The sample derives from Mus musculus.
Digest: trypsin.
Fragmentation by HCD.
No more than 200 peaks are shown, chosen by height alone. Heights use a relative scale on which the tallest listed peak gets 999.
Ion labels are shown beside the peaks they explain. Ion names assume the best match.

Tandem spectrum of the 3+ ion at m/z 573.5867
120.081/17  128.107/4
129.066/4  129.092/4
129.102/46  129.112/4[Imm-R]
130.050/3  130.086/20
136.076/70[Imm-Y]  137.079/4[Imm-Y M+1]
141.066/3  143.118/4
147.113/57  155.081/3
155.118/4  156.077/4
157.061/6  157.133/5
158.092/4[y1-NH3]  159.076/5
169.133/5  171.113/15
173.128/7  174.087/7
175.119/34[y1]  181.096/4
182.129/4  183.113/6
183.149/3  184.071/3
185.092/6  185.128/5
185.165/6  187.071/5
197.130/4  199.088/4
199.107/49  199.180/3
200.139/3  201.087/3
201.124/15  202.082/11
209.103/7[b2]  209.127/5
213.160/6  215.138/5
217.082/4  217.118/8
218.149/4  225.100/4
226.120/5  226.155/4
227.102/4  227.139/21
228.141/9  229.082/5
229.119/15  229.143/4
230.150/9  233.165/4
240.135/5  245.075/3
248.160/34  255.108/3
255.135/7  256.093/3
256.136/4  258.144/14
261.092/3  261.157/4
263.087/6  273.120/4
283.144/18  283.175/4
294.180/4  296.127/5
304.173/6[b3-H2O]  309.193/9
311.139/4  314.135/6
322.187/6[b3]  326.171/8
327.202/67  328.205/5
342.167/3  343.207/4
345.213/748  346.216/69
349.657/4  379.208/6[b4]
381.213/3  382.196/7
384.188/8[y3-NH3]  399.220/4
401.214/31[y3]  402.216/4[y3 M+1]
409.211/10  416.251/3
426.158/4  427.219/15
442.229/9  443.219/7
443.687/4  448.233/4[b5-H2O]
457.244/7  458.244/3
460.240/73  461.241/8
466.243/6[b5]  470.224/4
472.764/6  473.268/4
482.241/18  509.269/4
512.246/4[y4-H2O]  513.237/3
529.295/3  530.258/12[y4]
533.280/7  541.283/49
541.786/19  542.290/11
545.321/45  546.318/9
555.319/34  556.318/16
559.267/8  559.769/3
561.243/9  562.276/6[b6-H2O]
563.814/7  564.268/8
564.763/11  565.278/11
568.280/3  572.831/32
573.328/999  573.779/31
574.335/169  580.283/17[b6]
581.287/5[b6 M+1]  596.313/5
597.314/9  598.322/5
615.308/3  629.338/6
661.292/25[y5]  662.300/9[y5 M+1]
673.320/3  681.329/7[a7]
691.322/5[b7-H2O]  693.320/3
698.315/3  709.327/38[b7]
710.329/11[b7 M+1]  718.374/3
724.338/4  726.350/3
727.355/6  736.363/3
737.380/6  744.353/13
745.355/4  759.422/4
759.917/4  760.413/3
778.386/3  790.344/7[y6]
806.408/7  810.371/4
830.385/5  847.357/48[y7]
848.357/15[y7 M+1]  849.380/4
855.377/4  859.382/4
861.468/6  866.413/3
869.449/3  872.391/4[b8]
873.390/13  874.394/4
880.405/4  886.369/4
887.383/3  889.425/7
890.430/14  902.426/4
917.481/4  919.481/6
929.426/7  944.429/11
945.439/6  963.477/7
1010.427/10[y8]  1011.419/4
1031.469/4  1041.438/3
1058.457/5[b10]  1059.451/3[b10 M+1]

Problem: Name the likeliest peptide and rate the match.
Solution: HAIGSNEYGEMEPER
Est. probability: 99%

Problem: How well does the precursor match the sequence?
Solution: The calculated m/z is 573.5861, so the error is +1.0 ppm.

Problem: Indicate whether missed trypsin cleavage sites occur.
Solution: It has none.